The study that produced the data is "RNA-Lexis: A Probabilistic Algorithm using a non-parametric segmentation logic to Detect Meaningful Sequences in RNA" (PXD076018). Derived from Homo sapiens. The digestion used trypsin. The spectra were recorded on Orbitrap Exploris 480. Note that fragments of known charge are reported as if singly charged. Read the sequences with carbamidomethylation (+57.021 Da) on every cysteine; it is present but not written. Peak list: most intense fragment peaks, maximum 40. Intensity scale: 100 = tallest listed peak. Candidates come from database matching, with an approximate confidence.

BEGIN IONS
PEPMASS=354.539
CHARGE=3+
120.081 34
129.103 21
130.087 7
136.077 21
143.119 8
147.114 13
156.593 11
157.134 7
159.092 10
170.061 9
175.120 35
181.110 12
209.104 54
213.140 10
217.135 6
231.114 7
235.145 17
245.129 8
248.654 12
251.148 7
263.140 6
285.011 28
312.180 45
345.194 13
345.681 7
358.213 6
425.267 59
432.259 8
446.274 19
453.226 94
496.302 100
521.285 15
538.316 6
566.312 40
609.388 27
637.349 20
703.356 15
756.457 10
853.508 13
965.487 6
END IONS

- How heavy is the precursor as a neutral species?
  From (m/z − 1.00728) × 3 we get 1060.595 Da.

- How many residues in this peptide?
  9 residues in total.

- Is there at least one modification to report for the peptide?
  The answer is no.

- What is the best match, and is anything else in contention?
  HAPFLALHR
Estimated confidence: firm

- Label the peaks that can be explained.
  120.081 is immonium F, 156.593 is y2^2, 175.120 is y1, 181.110 is a2, 209.104 is b2, 217.135 is int(PF-CO), 245.129 is int(PF), 248.654 is y4^2, 312.180 is y2, 358.213 is int(PFL), 425.267 is y3, 453.226 is b4, 496.302 is y4, 538.316 is a5, 566.312 is b5, 609.388 is y5, 637.349 is b6, 756.457 is y6, 853.508 is y7